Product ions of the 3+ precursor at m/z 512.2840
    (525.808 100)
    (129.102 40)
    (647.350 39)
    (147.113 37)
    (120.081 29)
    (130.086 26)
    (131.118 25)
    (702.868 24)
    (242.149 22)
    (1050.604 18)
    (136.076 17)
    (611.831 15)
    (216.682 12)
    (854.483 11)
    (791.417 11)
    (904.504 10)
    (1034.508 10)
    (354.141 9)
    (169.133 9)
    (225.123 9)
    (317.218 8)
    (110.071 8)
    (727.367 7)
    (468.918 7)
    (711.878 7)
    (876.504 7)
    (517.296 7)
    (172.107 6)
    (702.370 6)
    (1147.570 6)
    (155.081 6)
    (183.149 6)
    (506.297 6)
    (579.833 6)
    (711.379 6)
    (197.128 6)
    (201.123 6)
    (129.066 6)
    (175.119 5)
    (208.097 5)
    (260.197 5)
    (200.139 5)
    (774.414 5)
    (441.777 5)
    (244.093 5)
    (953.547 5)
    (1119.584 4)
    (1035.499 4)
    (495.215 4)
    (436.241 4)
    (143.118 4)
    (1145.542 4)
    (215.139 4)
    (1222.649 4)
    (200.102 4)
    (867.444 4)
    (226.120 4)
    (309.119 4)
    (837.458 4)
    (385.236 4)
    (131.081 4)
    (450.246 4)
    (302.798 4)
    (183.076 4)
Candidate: IQAGDPVARYFGIK
ID confidence: 99%
PTMs: none
Chemical formula: C71H111N19O19
Calculated mass: 1533.8304 Da
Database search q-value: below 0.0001
Protein's organism: Mus musculus
Precursor neutral mass: 1533.830 Da
Residues whose order the peaks leave open: G4-D5, A8-F11
Peak annotations: 525.808 y9++, 129.102 y1-H2O, 647.350 y12++, 147.113 y1, 120.081 Imm-F, 130.086 y1-NH3, 702.868 y13-NH3++, 242.149 b2, 1050.604 y9, 136.076 Imm-Y, 611.831 y11++, 854.483 y7, 169.133 int(PV-CO), 225.123 b2-NH3, 317.218 y3, 711.878 y13++ iso1, 517.296 y9-NH3++, 172.107 int(QA-CO), 702.370 y13-H2O++, 711.379 y13++, 197.128 int(PV), 129.066 int(AG), 260.197 y2, 244.093 int(AGD), 953.547 y8, 1222.649 y11, 200.102 int(QA), 837.458 y7-NH3

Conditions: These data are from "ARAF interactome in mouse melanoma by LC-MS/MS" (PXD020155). Taxon: Mus musculus. Peptides were produced with trypsin as the protease. Which instrument and fragmentation? Q Exactive HF-X and HCD.